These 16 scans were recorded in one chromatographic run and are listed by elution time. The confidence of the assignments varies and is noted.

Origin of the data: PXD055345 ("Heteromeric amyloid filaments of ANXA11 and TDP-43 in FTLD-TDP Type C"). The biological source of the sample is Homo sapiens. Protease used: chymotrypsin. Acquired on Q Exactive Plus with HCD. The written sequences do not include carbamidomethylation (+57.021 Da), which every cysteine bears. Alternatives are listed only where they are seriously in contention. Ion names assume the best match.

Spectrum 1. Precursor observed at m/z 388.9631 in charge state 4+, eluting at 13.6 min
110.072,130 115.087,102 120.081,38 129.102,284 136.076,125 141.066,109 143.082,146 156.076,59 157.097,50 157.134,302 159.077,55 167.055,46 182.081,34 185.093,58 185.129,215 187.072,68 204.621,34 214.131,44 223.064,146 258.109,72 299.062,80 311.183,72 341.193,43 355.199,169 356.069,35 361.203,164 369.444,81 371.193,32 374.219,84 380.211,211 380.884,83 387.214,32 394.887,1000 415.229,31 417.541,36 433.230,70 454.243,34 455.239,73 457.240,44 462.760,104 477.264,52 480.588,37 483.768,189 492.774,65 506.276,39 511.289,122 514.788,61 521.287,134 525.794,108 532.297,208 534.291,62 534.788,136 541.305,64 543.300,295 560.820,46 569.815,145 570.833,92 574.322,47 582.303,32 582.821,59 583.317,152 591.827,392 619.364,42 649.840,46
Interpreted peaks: 514.788 [y9(2+)], 543.300 [y10(2+)], 591.827 [y11(2+)], 394.887 [y11(3+)], 433.230 [y12(3+)], 480.588 [y14(3+)], 185.129 [b2], 371.193 [b4], 506.276 [y9-NH3(2+)], 534.291 [y10-H2O(2+)], 534.788 [y10-NH3(2+)], 582.821 [y11-H2O(2+)], 583.317 [y11-NH3(2+)], 157.134 [a2], 115.087 [int. AA-CO], 143.082 [int. AA], 157.097 [int. SP-CO], 159.077 [int. AD-CO], 185.093 [int. SP], 187.072 [int. AD], 258.109 [int. AAD]
Best match: LAADPGGSPAQRRRT, highly likely

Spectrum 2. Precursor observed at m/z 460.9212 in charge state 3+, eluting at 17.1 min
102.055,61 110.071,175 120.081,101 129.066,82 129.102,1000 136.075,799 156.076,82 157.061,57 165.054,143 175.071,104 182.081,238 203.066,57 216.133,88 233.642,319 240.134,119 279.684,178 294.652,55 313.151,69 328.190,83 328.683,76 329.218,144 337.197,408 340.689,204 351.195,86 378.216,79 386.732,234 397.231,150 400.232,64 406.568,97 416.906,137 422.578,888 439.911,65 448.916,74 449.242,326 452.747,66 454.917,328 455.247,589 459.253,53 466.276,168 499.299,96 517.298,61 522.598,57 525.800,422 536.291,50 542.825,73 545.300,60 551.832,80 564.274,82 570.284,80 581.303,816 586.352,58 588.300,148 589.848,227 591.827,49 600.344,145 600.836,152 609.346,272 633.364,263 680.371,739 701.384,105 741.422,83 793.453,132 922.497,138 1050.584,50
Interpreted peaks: 182.081 [y1], 466.276 [y3], 233.642 [y3(2+)], 581.303 [y4], 680.371 [y5], 340.689 [y5(2+)], 793.453 [y6], 397.231 [y6(2+)], 922.497 [y7], 1050.584 [y8], 525.800 [y8(2+)], 589.848 [y9(2+)], 633.364 [y10(2+)], 422.578 [y10(3+)], 203.066 [b2], 459.253 [b4], 588.300 [b5], 294.652 [b5(2+)], 701.384 [b6], 351.195 [b6(2+)], 536.291 [b9(2+)], 600.344 [b10(2+)], 564.274 [y4-NH3], 452.747 [y7-H2O(2+)], 313.151 [b3-H2O], 570.284 [b5-H2O], 591.827 [b10-NH3(2+)], 175.071 [a2], 454.917 [p-H2O(3+)], 455.247 [p-NH3(3+)], 216.133 [int. SK], 400.232 [int. DRK], 499.299 [int. VDRK], 102.055 [imm. E], 136.075 [imm. Y]
Best match: N[Deamidated]SKKEIVDRKY, almost certain

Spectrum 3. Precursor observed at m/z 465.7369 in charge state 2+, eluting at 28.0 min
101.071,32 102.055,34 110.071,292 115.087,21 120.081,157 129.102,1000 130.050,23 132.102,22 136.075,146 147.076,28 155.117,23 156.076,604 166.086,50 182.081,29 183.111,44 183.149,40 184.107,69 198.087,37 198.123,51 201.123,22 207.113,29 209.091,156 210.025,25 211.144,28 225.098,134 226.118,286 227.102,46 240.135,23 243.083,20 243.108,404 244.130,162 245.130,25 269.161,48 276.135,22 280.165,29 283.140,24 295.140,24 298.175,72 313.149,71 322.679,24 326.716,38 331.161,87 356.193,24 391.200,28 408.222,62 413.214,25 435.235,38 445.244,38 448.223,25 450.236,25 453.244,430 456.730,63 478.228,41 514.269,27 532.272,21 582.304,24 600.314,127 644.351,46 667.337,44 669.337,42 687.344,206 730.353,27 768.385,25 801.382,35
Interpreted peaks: 156.076 [y1], 243.108 [y2], 356.193 [y3], 453.244 [y4], 600.314 [y5], 687.344 [y6], 408.222 [y7(2+)], 244.130 [b2], 331.161 [b3], 478.228 [b4], 225.098 [y2-H2O], 435.235 [y4-H2O], 582.304 [y5-H2O], 669.337 [y6-H2O], 226.118 [b2-H2O], 227.102 [b2-NH3], 313.149 [b3-H2O], 450.236 [a4], 456.730 [p-H2O(2+)], 183.111 [int. IS-H2O], 183.149 [int. PI-CO], 201.123 [int. IS], 211.144 [int. PI], 245.130 [int. FP], 280.165 [int. PIS-H2O], 298.175 [int. PIS], 445.244 [int. SFPI], 110.071 [imm. H], 120.081 [imm. F]
Best match: DKSFPISH, almost certain

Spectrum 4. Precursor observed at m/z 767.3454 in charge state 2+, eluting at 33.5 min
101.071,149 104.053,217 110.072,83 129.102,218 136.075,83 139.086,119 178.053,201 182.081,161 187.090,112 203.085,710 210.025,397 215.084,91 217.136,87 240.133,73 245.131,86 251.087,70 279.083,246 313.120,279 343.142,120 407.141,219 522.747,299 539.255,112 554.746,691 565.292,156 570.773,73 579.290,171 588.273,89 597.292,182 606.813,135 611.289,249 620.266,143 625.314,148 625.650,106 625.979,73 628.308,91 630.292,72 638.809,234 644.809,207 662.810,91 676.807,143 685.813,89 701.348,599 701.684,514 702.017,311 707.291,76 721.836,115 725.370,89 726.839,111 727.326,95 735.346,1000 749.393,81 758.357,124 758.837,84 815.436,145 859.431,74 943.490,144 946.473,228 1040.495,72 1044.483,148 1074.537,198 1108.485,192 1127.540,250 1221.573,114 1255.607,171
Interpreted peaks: 182.081 [y1], 313.120 [y2], 1127.540 [y10], 1255.607 [y11], 628.308 [y11(2+)], 279.083 [b2], 407.141 [b3], 707.291 [b6], 1108.485 [b10], 554.746 [b10(2+)], 1221.573 [b11], 611.289 [b11(2+)], 676.807 [b12(2+)], 215.084 [b2-CH4SO], 343.142 [b3-CH4SO], 1044.483 [b10-CH4SO], 251.087 [a2], 735.346 [p-CH4SO(2+)], 758.837 [p-NH3(2+)], 101.071 [imm. Q], 104.053 [imm. M], 136.075 [imm. Y]
Best match: M[Oxidation]MQSGRKGTDIMY, about even; or MM[Oxidation]QSGRKGTDIMY, less likely
Too few site-determining ions to place the modification firmly.

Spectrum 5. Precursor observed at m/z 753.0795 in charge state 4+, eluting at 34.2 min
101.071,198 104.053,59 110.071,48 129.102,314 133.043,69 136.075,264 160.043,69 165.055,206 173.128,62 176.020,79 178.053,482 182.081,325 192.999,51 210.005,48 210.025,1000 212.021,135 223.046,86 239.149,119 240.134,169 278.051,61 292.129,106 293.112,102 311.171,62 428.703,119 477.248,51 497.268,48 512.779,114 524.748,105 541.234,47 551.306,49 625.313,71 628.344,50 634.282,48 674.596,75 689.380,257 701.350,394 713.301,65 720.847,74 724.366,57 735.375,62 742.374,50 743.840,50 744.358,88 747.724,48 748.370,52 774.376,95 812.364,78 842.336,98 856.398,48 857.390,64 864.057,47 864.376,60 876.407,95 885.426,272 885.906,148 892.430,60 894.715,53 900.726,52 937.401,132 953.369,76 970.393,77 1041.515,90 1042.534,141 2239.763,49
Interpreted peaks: 182.081 [y1], 713.301 [y5], 842.336 [y6], 970.393 [y7], 628.344 [b6], 724.366 [b13(2+)], 292.129 [y2-H2O], 293.112 [y2-NH3], 953.369 [y7-NH3], 239.149 [b2-H2O], 240.134 [b2-NH3], 311.171 [b3-NH3], 497.268 [b5-NH3], 856.398 [b8-H2O], 857.390 [b8-NH3], 428.703 [b8-H2O(2+)], 101.071 [a1], 104.053 [imm. M], 133.043 [imm. C(cam)], 136.075 [imm. Y]
Best match: QKASVNMDQAM[Oxidation]VKSESCQQERSCQY picked at isotope +1, highly likely

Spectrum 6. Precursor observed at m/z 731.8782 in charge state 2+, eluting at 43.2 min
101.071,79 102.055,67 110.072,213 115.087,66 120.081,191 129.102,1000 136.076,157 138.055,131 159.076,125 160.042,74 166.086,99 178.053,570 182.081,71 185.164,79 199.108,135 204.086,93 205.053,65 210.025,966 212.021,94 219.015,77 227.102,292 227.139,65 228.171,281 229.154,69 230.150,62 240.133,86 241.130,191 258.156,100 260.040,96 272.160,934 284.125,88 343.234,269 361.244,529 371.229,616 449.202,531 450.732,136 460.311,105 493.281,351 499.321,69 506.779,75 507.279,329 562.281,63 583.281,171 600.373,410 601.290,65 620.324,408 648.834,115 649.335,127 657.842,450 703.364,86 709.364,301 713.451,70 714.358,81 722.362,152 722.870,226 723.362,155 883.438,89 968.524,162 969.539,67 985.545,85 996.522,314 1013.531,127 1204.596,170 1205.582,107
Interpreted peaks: 166.086 [y1], 449.202 [y4], 562.281 [y5], 1204.596 [y11], 258.156 [b2], 450.732 [b8(2+)], 1013.531 [b9], 507.279 [b9(2+)], 620.324 [b11(2+)], 648.834 [b12(2+)], 241.130 [b2-NH3], 883.438 [b8-NH3], 996.522 [b9-NH3], 985.545 [a9], 722.362 [p-H2O(2+)], 722.870 [p-NH3(2+)], 284.125 [int. PEG], 101.071 [imm. Q], 102.055 [imm. E], 120.081 [imm. F], 649.335 [b12(2+)+i]
Best match: TRPRSSSQIPEGF picked at isotope +1, highly likely

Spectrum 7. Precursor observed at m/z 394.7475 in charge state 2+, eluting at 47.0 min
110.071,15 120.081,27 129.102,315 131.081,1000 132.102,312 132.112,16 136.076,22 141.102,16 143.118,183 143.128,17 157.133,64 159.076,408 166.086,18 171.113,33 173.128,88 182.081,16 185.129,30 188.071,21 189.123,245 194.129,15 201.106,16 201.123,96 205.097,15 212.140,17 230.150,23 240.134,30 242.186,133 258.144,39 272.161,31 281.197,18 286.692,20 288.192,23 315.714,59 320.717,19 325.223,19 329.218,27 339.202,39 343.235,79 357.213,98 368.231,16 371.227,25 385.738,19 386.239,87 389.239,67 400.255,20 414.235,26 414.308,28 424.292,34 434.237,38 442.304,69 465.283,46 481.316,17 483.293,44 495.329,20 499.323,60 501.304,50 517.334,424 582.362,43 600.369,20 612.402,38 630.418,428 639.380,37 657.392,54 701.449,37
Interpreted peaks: 132.102 [y1], 189.123 [y2], 288.192 [y3], 389.239 [y4], 517.334 [y5], 630.418 [y6], 315.714 [y6(2+)], 701.449 [y7], 159.076 [b2], 272.161 [b3], 400.255 [b4], 501.304 [b5], 600.369 [b6], 657.392 [b7], 171.113 [y2-H2O], 371.227 [y4-H2O], 499.323 [y5-H2O], 612.402 [y6-H2O], 483.293 [b5-H2O], 582.362 [b6-H2O], 639.380 [b7-H2O], 131.081 [a2], 385.738 [p-H2O(2+)], 157.133 [int. AI-CO], 173.128 [int. TV-CO], 185.129 [int. AI], 201.123 [int. TV], 212.140 [int. KT-H2O], 230.150 [int. KT], 240.134 [int. TVG-H2O], 242.186 [int. IK], 258.144 [int. TVG], 325.223 [int. IKT-H2O], 329.218 [int. KTV], 343.235 [int. IKT], 386.239 [int. KTVG], 442.304 [int. IKTV]
Best match: SAIKTVGL, almost certain

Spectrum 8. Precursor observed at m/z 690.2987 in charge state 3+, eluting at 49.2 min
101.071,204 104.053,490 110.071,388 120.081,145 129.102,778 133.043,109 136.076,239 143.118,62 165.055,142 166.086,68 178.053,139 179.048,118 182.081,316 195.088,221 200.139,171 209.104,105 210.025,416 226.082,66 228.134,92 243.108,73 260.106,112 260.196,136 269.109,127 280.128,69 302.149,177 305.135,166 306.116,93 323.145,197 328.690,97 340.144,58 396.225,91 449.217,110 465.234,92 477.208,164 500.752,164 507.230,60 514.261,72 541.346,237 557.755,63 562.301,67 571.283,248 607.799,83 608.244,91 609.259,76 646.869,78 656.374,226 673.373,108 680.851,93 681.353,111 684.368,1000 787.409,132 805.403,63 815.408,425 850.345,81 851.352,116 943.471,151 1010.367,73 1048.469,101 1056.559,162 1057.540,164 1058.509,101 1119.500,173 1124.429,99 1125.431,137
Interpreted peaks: 182.081 [y1], 269.109 [y2], 340.144 [y3], 477.208 [y4], 608.244 [y5], 850.345 [y7], 1010.367 [y8], 1124.429 [y9], 514.261 [b4], 571.283 [b5], 684.368 [b6], 815.408 [b7], 943.471 [b8], 120.081 [b2-NH3(2+)], 656.374 [a6], 787.409 [a7], 101.071 [imm. Q], 104.053 [imm. M], 110.071 [imm. H], 133.043 [imm. C(cam)], 136.076 [imm. Y], 851.352 [y7+i], 1125.431 [y9+i]
Best match: VREEGLMQNCNQMHASY picked at isotope +2, highly likely

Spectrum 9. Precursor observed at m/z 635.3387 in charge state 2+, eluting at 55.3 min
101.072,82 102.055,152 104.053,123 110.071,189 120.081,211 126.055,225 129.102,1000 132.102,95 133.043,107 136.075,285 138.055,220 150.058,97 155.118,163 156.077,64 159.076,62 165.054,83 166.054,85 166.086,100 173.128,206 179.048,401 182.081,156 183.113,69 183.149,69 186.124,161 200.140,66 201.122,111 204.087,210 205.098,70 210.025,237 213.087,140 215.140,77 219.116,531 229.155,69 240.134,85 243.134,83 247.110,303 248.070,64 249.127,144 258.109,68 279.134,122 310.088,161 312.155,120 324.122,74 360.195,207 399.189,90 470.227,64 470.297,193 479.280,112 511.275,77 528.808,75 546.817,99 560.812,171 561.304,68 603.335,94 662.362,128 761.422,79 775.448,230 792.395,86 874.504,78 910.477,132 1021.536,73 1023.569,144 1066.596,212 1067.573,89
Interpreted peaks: 150.058 [y1], 249.127 [y2], 910.477 [y9], 1023.569 [y10], 247.110 [b2], 360.195 [b3], 1021.536 [b10], 511.275 [b10(2+)], 560.812 [b11(2+)], 183.113 [b2-CH4SO], 219.116 [a2], 603.335 [p-CH4SO(2+)], 104.053 [imm. M], 120.081 [imm. F]
Best match: M[Oxidation]VLGKGSFGKVM, more likely than not

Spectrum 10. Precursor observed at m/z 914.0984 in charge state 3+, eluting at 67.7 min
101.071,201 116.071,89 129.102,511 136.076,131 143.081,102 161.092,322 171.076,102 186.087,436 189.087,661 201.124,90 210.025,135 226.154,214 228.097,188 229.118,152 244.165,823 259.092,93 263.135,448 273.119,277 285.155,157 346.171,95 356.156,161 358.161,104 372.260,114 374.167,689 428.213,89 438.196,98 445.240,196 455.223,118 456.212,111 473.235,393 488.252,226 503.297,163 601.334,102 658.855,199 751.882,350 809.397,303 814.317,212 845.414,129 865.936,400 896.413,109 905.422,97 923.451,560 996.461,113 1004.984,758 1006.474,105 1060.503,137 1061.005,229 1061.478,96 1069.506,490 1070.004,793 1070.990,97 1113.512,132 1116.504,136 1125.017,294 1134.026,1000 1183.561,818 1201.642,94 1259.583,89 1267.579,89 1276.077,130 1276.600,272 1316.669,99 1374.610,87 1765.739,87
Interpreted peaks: 244.165 [y2], 372.260 [y3], 503.297 [y4], 601.334 [y10(2+)], 658.855 [y11(2+)], 751.882 [y13(2+)], 809.397 [y14(2+)], 865.936 [y15(2+)], 923.451 [y16(2+)], 1004.984 [y17(2+)], 1069.506 [y18(2+)], 1134.026 [y19(2+)], 1183.561 [y20(2+)], 189.087 [b2], 374.167 [b4], 473.235 [b5], 1765.739 [b16], 129.102 [y1-H2O], 226.154 [y2-H2O], 996.461 [y17-NH3(2+)], 1060.503 [y18-H2O(2+)], 1125.017 [y19-H2O(2+)], 1267.579 [y22-NH3(2+)], 171.076 [b2-H2O], 228.097 [b3-H2O], 356.156 [b4-H2O], 455.223 [b5-H2O], 456.212 [b5-NH3], 161.092 [a2], 346.171 [a4], 445.240 [a5], 186.087 [int. GQ], 201.124 [int. VE-CO], 229.118 [int. VE], 259.092 [int. EE], 273.119 [int. SGQ], 285.155 [int. GQV], 358.161 [int. VEE], 488.252 [int. VEMK], 101.071 [imm. Q], 136.076 [imm. Y], 1061.005 [y18-H2O(2+)+i], 1070.004 [y18(2+)+i]
Best match: TSGQVEEYDLDADDINSRVEMKPK picked at isotope +1, almost certain

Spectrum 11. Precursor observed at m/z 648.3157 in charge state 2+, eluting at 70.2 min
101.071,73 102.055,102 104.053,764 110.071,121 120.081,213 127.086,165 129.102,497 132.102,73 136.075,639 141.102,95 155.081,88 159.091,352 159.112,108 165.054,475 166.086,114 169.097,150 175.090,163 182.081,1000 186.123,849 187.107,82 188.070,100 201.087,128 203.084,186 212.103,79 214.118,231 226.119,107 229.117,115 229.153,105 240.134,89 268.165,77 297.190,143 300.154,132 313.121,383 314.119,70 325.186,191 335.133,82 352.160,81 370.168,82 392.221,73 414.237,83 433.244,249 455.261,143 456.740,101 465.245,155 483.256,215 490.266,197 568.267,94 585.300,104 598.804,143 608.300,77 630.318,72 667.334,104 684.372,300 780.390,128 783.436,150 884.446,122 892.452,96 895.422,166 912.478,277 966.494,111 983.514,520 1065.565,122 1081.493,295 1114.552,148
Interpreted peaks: 182.081 [y1], 313.121 [y2], 414.237 [b4], 585.300 [b6], 684.372 [b7], 783.436 [b8], 392.221 [b8(2+)], 912.478 [b9], 456.740 [b9(2+)], 983.514 [b10], 1114.552 [b11], 568.267 [b6-NH3], 667.334 [b7-NH3], 966.494 [b10-NH3], 483.256 [b10-H2O(2+)], 300.154 [int. VEA], 102.055 [imm. E], 104.053 [imm. M], 136.075 [imm. Y]
Best match: AKDVGNVVEAMY, almost certain

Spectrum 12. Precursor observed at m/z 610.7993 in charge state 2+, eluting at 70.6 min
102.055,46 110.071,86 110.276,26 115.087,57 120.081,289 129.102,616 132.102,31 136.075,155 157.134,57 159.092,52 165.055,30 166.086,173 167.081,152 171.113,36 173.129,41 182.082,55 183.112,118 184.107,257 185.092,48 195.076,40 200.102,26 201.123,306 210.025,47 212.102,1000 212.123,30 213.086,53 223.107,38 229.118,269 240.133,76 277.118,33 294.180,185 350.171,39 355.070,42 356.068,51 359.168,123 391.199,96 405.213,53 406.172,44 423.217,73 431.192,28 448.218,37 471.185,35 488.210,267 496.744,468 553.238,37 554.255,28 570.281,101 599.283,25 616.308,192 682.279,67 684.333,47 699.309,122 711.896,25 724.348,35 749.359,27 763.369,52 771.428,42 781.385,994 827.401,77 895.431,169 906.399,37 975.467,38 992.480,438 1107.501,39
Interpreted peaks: 166.086 [y1], 294.180 [y2], 684.333 [y5], 781.385 [y6], 391.199 [y6(2+)], 895.431 [y7], 448.218 [y7(2+)], 992.480 [y8], 496.744 [y8(2+)], 1107.501 [y9], 554.255 [y9(2+)], 229.118 [b2], 405.213 [y3-H2O], 763.369 [y6-H2O], 201.123 [a2], 184.107 [int. PN-CO], 185.092 [int. DP-CO], 212.102 [int. PN], 213.086 [int. DP], 277.118 [int. FE], 359.168 [int. PNF], 488.210 [int. PNFE], 616.308 [int. PNFEK], 699.309 [int. PNPNFE], 102.055 [imm. E], 120.081 [imm. F]
Best match: IDPNPNFEKF, almost certain

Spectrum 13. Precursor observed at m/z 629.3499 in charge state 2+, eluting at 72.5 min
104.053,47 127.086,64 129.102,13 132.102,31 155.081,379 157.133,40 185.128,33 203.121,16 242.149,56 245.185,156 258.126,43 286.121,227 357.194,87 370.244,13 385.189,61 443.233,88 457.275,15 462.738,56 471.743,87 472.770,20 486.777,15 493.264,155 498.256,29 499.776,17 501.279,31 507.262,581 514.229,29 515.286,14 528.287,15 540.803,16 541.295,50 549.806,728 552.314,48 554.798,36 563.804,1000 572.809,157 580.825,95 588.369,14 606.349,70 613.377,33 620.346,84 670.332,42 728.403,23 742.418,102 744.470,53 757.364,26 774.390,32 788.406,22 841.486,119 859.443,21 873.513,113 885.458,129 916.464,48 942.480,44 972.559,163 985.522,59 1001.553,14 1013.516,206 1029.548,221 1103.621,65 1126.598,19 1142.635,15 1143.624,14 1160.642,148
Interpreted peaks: 132.102 [y1], 245.185 [y2], 588.369 [y6], 744.470 [y7], 873.513 [y8], 1103.621 [y10], 552.314 [y10(2+)], 1160.642 [y11], 580.825 [y11(2+)], 155.081 [b2], 286.121 [b3], 385.189 [b4], 514.229 [b5], 670.332 [b6], 757.364 [b7], 885.458 [b8], 443.233 [b8(2+)], 942.480 [b9], 471.743 [b9(2+)], 1013.516 [b10], 507.262 [b10(2+)], 1126.598 [b11], 563.804 [b11(2+)], 1142.635 [y11-H2O], 1143.624 [y11-NH3], 462.738 [b9-H2O(2+)], 498.256 [b10-H2O(2+)], 554.798 [b11-H2O(2+)], 127.086 [a2], 258.126 [a3], 357.194 [a4], 985.522 [a10], 620.346 [p-H2O(2+)], 157.133 [int. AI-CO], 185.128 [int. AI], 242.149 [int. GAI], 370.244 [int. KGAI], 501.279 [int. ERSK], 104.053 [imm. M]
Best match: PGMVERSKGAIL, almost certain

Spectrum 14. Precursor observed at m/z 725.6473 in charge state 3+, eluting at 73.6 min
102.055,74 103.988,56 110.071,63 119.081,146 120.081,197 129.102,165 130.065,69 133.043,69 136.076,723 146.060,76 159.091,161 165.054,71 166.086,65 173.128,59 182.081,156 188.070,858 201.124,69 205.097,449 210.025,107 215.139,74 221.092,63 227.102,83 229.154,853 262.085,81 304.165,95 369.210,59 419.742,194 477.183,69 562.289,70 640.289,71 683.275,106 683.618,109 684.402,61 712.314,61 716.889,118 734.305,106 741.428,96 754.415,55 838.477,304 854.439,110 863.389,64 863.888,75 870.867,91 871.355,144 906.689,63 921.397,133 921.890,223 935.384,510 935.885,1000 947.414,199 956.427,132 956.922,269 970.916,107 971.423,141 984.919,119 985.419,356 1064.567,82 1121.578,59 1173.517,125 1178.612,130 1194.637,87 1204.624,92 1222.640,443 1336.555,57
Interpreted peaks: 205.097 [y1], 304.165 [y2], 863.389 [y14(2+)], 956.427 [y16(2+)], 262.085 [b2], 734.305 [b13(2+)], 870.867 [b15(2+)], 935.384 [b16(2+)], 984.919 [b17(2+)], 947.414 [y16-H2O(2+)], 102.055 [imm. E], 133.043 [imm. C(cam)], 159.091 [imm. W], 863.888 [y14(2+)+i], 935.885 [b16(2+)+i], 956.922 [y16(2+)+i], 985.419 [b17(2+)+i]
Best match: TCADTSTERRSSDSWEVW picked at isotope +2, highly likely

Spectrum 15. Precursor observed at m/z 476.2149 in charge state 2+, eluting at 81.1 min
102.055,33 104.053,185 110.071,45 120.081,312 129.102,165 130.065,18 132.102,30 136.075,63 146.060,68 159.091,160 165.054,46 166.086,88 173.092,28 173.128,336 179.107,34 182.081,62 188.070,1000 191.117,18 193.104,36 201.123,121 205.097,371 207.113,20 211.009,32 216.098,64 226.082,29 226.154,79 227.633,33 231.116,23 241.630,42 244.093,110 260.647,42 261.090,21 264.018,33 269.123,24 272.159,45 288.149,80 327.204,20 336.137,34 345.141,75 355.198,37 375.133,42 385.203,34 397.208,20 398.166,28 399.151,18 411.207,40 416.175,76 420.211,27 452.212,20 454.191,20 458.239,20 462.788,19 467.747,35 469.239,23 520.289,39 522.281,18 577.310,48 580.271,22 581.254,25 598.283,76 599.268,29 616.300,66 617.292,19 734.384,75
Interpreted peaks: 205.097 [y1], 336.137 [y2], 201.123 [b2], 272.159 [b3], 355.198 [b4-H2O], 469.239 [b5-H2O], 598.283 [b6-H2O], 599.268 [b6-NH3], 173.128 [a2], 345.141 [int. TNE], 375.133 [int. NEM], 416.175 [int. ATNE], 102.055 [imm. E], 104.053 [imm. M], 159.091 [imm. W]
Best match: SLATNEMW, almost certain

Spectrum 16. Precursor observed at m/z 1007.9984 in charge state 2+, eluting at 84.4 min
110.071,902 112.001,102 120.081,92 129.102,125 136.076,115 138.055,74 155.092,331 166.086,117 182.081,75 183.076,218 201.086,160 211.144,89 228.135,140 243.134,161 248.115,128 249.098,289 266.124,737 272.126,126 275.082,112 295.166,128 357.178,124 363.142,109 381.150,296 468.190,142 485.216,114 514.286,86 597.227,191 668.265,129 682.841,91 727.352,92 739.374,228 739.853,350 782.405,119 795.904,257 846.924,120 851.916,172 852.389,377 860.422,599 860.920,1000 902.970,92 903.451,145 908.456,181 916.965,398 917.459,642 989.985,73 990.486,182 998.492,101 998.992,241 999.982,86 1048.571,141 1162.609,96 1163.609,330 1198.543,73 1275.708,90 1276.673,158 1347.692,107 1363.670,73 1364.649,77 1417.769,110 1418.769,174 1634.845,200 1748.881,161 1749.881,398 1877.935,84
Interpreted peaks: 182.081 [y1], 295.166 [y2], 1048.571 [y8], 1163.609 [y9], 1418.769 [y12], 1634.845 [y14], 1749.881 [y15], 1877.935 [y16], 266.124 [b2], 381.150 [b3], 468.190 [b4], 597.227 [b5], 668.265 [b6], 852.389 [b8], 1364.649 [b12], 682.841 [b12(2+)], 739.853 [b13(2+)], 860.920 [b15(2+)], 917.459 [b16(2+)], 248.115 [b2-H2O], 249.098 [b2-NH3], 363.142 [b3-H2O], 851.916 [b15-H2O(2+)], 908.456 [b16-H2O(2+)], 998.992 [p-H2O(2+)], 183.076 [int. EA-H2O], 201.086 [int. EA], 228.135 [int. IN], 243.134 [int. LE], 272.126 [int. EAA], 357.178 [int. NLE], 110.071 [imm. H], 136.076 [imm. Y]
Best match: HQDSEAAIN[Deamidated]RQINLELY, more likely than not; or HQDSEAAINRQIN[Deamidated]LELY, less likely; or HQDSEAAINRQ[Deamidated]INLELY, less likely
Too few site-determining ions to place the modification firmly.